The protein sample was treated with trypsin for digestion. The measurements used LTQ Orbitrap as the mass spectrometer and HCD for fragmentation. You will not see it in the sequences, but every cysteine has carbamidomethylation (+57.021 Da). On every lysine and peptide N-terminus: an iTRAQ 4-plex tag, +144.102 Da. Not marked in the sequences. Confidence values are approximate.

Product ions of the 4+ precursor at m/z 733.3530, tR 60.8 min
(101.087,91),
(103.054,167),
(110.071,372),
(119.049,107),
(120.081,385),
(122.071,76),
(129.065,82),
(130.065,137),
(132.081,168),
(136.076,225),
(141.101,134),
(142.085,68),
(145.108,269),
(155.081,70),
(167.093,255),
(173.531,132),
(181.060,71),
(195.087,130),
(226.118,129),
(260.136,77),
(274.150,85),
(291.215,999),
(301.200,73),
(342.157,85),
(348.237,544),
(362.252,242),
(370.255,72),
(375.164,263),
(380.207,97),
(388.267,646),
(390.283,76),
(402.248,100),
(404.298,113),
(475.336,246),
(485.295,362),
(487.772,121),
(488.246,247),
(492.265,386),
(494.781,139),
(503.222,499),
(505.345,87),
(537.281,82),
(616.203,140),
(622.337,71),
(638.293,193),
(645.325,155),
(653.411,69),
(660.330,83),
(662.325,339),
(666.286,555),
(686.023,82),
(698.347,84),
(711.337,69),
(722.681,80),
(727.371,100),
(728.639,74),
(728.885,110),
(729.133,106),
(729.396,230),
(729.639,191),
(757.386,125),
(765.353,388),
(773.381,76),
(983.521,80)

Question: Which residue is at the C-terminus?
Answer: The residue is lysine (K).

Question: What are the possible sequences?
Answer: {"DDQYVPQCDDLGHFIPLQCHGK": 0.99}

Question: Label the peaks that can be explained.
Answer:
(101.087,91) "unknown",
(103.054,167) "unknown",
(110.071,372) "imm. H",
(119.049,107) "unknown",
(120.081,385) "imm. F",
(122.071,76) "unknown",
(129.065,82) "unknown",
(130.065,137) "unknown",
(132.081,168) "unknown",
(136.076,225) "imm. Y",
(141.101,134) "unknown",
(142.085,68) "unknown",
(145.108,269) "cleaved tag",
(155.081,70) "unknown",
(167.093,255) "int. GH-CO",
(173.531,132) "unknown",
(181.060,71) "unknown",
(195.087,130) "int. GH",
(226.118,129) "int. PQ",
(260.136,77) "b1",
(274.150,85) "unknown",
(291.215,999) "y1",
(301.200,73) "unknown",
(342.157,85) "int. GHF",
(348.237,544) "y2",
(362.252,242) "unknown",
(370.255,72) "unknown",
(375.164,263) "b2",
(380.207,97) "unknown",
(388.267,646) "unknown",
(390.283,76) "unknown",
(402.248,100) "unknown",
(404.298,113) "unknown",
(475.336,246) "unknown",
(485.295,362) "y3",
(487.772,121) "unknown",
(488.246,247) "int. QYVP",
(492.265,386) "y7^2+",
(494.781,139) "unknown",
(503.222,499) "b3",
(505.345,87) "unknown",
(537.281,82) "unknown",
(616.203,140) "int. PQCDD",
(622.337,71) "y9^2+",
(638.293,193) "a4",
(645.325,155) "y4",
(653.411,69) "unknown",
(660.330,83) "unknown",
(662.325,339) "unknown",
(666.286,555) "b4",
(686.023,82) "unknown",
(698.347,84) "unknown",
(711.337,69) "unknown",
(722.681,80) "y17^3+",
(727.371,100) "unknown",
(728.639,74) "unknown",
(728.885,110) "unknown",
(729.133,106) "unknown",
(729.396,230) "unknown",
(729.639,191) "unknown",
(757.386,125) "unknown",
(765.353,388) "b5",
(773.381,76) "y5",
(983.521,80) "y7"

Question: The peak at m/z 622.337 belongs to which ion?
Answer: The annotation at m/z 622.337 is y9^2+, which stands for the last 9 residues (FIPLQCHGK), charge 2+.

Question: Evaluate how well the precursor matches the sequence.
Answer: A theoretical m/z of 733.3505 puts the error at +3.3 ppm.

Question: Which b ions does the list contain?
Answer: b1, b2, b3, b4 and b5.